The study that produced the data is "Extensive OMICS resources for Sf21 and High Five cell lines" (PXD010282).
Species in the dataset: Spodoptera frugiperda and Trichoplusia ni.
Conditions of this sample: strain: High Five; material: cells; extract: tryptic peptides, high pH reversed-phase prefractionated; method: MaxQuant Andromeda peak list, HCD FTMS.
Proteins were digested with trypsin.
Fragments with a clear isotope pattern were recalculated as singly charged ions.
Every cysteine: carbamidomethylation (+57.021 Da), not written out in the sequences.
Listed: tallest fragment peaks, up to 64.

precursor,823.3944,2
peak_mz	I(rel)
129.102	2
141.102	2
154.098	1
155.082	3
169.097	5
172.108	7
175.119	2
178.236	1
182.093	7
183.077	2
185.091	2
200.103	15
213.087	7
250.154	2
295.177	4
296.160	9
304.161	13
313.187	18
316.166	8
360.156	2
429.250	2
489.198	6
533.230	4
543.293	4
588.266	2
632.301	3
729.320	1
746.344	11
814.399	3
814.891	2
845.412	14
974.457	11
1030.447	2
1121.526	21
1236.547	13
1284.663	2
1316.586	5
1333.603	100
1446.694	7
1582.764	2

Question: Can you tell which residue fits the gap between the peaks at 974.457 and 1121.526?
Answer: The gap is 147.069, which matches phenylalanine (F), residue mass 147.068.

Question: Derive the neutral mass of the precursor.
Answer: Applying (m/z − 1.00728) × 2 yields 1644.774 Da.

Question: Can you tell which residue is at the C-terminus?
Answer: Arginine, i.e. R.

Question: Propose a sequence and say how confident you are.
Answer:
1) QALPDFEVNVNDER [99%]

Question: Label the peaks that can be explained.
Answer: 175.12 (y1), 304.16 (y2), 533.23 (y4), 632.30 (y5), 746.34 (y6), 845.41 (y7), 974.46 (y8), 1121.53 (y9), 1236.55 (y10), 1333.60 (y11), 1446.69 (y12), 200.10 (b2), 313.19 (b3), 729.32 (y6-NH3), 1316.59 (y11-NH3), 182.09 (b2-H2O), 183.08 (b2-NH3), 295.18 (b3-H2O), 296.16 (b3-NH3), 172.11 (a2), 185.09 (int PD-CO), 213.09 (int PD), 360.16 (int PDF), 489.20 (int PDFE), 588.27 (int PDFEV)